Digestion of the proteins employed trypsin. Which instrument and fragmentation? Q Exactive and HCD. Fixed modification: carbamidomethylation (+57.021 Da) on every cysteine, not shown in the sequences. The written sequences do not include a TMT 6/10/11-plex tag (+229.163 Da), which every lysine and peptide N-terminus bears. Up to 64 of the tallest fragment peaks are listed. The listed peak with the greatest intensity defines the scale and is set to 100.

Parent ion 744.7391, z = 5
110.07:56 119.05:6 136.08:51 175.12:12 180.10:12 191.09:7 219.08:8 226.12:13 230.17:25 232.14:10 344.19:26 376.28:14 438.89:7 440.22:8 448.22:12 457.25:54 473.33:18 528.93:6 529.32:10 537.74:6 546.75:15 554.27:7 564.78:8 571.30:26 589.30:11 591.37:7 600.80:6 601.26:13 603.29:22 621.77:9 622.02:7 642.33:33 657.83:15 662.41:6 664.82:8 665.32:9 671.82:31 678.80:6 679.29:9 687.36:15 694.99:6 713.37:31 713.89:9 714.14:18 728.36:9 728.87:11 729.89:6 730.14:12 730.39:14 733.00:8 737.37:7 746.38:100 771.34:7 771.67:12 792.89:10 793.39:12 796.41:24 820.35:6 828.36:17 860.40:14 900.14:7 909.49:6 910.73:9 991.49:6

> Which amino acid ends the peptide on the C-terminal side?
Arginine (R)

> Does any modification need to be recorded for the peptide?
Yes, the peptide carries oxidation on M25.

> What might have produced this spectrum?
REGDGTCSLHIESTHGDDDGNYTIM(ox)AANPQGR
Estimated probability: 0.99

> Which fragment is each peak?
H immonium 110.07, Y immonium 136.08, y1+ 175.12, internal M(ox)A-CO 191.09, internal M(ox)A 219.08, internal PQ 226.12, whole tag 230.17, y2+ 232.14, b4++ 344.19, y4-NH3+ 440.22, b10+++ 448.22, y4+ 457.25, b12+++ 528.93, b8-H2O++ 537.74, b8++ 546.75, y5-NH3+ 554.27, y5+ 571.30, b9++ 603.29, y6+ 642.33, b10++ 671.82, b4+ 687.36, y7+ 713.37, b11++ 728.36, b11++ isotope 728.87, b18+++ 733.00, b19+++ 771.34, b19+++ isotope 771.67, b12++ 792.89, b12++ isotope 793.39, y8-CH4SO+ 796.41, b21+++ 828.36, y8+ 860.40, y9-CH4SO+ 909.49

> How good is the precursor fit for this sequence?
The m/z calculates to 744.7381, so the error is +1.4 ppm.

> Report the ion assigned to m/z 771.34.
m/z: 771.34 | Ion: b19+++ | Description: the first 19 residues (REGDGTCSLHIESTHGDDD), charge 3+